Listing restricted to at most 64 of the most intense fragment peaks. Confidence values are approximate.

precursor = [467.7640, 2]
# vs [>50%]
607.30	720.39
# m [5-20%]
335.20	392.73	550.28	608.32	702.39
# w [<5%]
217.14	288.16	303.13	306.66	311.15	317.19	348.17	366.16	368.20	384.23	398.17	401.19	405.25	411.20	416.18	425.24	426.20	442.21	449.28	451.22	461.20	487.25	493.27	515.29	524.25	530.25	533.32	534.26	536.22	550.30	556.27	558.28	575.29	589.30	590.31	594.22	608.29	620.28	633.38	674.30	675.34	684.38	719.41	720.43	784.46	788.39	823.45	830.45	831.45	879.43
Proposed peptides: {"TILGGSATSK": 0.99}
PTMs: none | Bond coverage: 5 of 9 | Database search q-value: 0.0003 | Neutral mass: 933.513 Da | Order not fixed by the main ion series: T1-I2, S6-A7, T8-K10
Fragment annotation:
| m/z | ion |
|---|---|
| 317.19 | y3-H2O |
| 335.20 | y3 |
| 493.27 | y5 |
| 550.28 | y6 |
| 589.30 | y7-H2O |
| 607.30 | y7 |
| 702.39 | y8-H2O |
| 720.39 | y8 |

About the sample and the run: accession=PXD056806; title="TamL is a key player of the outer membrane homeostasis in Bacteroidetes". Sample organism: Flavobacterium johnsoniae. Recorded for this sample: medium: CYE medium. enzyme=trypsin. The instrument was timsTOF Pro.